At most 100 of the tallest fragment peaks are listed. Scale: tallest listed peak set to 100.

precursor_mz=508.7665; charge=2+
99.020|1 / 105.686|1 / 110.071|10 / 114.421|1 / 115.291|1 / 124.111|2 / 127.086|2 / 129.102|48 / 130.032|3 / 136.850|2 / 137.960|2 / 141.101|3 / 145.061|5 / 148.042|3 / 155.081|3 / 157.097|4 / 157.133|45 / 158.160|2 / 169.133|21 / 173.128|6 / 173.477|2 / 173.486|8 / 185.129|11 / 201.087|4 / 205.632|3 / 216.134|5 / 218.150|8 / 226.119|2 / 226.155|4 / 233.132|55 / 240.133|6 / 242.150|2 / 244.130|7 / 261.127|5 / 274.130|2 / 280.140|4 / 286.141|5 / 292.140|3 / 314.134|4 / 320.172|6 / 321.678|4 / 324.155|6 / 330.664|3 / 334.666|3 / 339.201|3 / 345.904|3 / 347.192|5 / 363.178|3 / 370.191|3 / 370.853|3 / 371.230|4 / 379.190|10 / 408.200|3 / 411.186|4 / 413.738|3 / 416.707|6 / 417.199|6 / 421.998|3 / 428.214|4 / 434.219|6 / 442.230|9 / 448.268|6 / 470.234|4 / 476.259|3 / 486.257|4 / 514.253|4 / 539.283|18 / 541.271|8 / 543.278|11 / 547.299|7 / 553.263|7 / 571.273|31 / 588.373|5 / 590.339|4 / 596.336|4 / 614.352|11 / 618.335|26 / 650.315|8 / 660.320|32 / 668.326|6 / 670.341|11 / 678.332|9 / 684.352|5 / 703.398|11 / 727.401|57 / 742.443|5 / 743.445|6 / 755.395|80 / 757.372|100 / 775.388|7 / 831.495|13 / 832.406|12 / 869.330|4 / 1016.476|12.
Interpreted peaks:
110.071: imm H
127.086: int. GP-CO
129.102: int. VG-CO
145.061: y2-H2O
155.081: int. GP
157.097: int. VG
157.133: a2
185.129: b2
242.150: b3
244.130: y3-H2O
280.140: int. HAA
292.140: int. GPH
330.664: y7-H2O++
339.201: b4
363.178: int. GPHA
379.190: y8-H2O++
416.707: y9++
417.199: int. HAAH
448.268: a5
470.234: y5
476.259: b5
514.253: int. PHAAH
541.271: y6
547.299: b6
590.339: a7
618.335: b7
660.320: y7-H2O
678.332: y7
727.401: a8
755.395: b8
757.372: y8-H2O
775.388: y8
832.406: y9
Best match: ALGPHAAHVGS
Confidence: 99%
PTMs: none; Formula: C44H69N15O13; Calculated mass: 1015.5199 Da; Mass error: -1.5 ppm; Intensity explained: 57%; Source protein: Zinc finger protein ZIC 2 (ZIC2, O95409); Position in protein: 97-107; Organism: Homo sapiens; Precursor neutral mass: 1015.518 Da; Stretches of unproven order: A1-L2, V9-S11
Probably co-isolated: AIKDKIEKA, 2+, precursor 508.31. Ions: y2 218.150, y3 347.192, y5 588.373, y6 703.398, y7 831.495

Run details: The analysed material came from Homo sapiens. Sample conditions: run type: fraction series; strain: SK-N-MC expressing HLA-A*02:01; material: cells; health: Ewing sarcoma; treatment: untreated; extract: HLA class I peptides (bb7.2 immunoprecipitation); fraction: 9. These peptides were analyzed without prior protease digestion. The peptides were measured on Orbitrap Fusion.